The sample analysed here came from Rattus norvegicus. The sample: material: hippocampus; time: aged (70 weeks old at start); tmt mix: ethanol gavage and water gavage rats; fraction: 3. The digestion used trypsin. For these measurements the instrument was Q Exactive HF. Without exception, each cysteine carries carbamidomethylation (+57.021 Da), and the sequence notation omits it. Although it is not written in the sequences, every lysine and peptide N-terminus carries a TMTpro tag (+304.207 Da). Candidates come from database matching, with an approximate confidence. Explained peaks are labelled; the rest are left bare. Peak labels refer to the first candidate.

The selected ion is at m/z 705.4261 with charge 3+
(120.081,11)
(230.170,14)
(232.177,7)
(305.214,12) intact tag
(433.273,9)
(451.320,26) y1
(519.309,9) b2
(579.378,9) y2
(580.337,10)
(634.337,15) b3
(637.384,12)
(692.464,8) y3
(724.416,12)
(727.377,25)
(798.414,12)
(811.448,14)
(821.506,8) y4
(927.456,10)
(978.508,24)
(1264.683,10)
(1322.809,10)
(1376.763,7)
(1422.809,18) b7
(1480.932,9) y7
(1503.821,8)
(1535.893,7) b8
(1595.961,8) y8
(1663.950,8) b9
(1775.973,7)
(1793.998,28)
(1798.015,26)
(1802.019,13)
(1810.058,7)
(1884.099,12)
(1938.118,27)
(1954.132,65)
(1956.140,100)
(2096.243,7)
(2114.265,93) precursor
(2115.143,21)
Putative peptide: VDDLNKEIQK
Estimated probability: 99%
Molecular formula: C75[13C]21H163N17[15N]6O28
Mass error: +0.0 ppm
Matched intensity: 31%
Bond coverage: 6 of 9
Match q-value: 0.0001
Neutral mass: 2113.256 Da
Residues the ladder does not order: V1-D2, L4-K6